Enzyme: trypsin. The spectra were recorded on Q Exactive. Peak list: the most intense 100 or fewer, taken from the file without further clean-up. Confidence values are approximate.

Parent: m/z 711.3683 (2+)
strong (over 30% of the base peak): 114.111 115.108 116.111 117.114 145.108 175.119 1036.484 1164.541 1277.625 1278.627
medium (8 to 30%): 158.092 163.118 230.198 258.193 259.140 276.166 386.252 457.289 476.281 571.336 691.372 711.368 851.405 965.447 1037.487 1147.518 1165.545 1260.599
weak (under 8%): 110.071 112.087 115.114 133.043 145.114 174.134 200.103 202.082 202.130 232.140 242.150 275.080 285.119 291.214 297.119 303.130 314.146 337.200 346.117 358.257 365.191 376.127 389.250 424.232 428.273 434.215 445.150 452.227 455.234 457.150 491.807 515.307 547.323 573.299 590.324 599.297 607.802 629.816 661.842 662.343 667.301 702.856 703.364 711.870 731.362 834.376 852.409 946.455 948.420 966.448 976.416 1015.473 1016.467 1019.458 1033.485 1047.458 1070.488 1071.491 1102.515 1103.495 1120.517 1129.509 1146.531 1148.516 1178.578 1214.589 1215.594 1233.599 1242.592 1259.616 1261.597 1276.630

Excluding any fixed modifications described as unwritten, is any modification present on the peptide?
Yes, list an iTRAQ 4-plex tag on the N-terminus and carbamidomethylation on C5.

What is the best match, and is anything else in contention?
[iTRAQ4plex]-LQANC[Carbamidomethyl]TNSITR [high]

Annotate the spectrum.
y1 (175.119), y2 (276.166), y3 (389.250), y4 (476.281), y5 (590.324), y6 (691.372), y7 (851.405), y8 (965.447), y9 (1036.484), y10 (1164.541), b1 (258.193), b2 (386.252), b3 (457.289), b4 (571.336), b5 (731.362), b7 (946.455), b8 (1033.485), y1-NH3 (158.092), y2-NH3 (259.140), y5-NH3 (573.299), y7-NH3 (834.376), y8-NH3 (948.420), y9-NH3 (1019.458), y10-H2O (1146.531), y10-NH3 (1147.518), b8-H2O (1015.473), a1 (230.198), a2 (358.257), a5 (703.364), precursor-NH3++ (702.856), precursor++ (711.368), QA internal (200.103), NS internal (202.082), NC[Carbamidomethyl] internal (275.080), TNS-H2O internal (285.119), TNS internal (303.130), QAN internal (314.146), ANC[Carbamidomethyl] internal (346.117), NC[Carbamidomethyl]T internal (376.127), Imm-R-NH3 (112.087), Imm-C(cam) (133.043), tag ion (145.108), reporter (114.111), reporter (115.108), reporter (115.114), reporter (116.111), reporter (117.114), precursor++ isotope (711.870), y7 isotope (852.409), y8 isotope (966.448), y9 isotope (1037.487), y10-NH3 isotope (1148.516), y10 isotope (1165.545)

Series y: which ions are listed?
y1, y2, y3, y4, y5, y6, y7, y8, y9 and y10.

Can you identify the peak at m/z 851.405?
The ion y7 accounts for m/z 851.405: the last 7 residues (CTNSITR), charge 1+.

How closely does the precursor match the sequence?
Expected m/z 711.3680; deviation +0.4 ppm.

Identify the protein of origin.
Transmembrane protein 120A (Tmem120a, Q8C1E7), residues 43 to 53.